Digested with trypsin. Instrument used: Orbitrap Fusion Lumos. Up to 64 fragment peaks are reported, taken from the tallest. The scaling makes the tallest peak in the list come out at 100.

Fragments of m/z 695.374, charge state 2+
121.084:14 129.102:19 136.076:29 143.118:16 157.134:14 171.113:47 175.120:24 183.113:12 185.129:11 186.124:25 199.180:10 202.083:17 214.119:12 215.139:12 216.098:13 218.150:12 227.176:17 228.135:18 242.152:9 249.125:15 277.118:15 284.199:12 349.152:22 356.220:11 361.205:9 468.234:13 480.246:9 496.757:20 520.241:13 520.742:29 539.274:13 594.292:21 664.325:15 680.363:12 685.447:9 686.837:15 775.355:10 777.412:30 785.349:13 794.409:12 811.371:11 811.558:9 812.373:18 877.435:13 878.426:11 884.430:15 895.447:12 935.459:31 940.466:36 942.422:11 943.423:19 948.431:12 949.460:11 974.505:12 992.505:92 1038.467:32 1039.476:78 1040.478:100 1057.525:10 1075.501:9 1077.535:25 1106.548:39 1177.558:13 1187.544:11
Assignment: VALNPTNTVFDAK
Confidence in the match: high, 99%
Calculated mass: 1388.7300 Da; Cleavages seen: 8 of 12; Cleavage: one end was not made by the enzyme
Annotated peaks: 218.150 = y2 +AK, 480.246 = y4 +FD, 680.363 = y6 +TV, 794.409 = y7 +N, 895.447 = y8 +T, 992.505 = y9 +P, 496.757 = y9^2, 1106.548 = y10 +N, 171.113 = b2 +VA, 284.199 = b3 +L, 129.102 = y1-18, 877.435 = y8-18, 878.426 = y8-17, 974.505 = y9-18, 143.118 = a2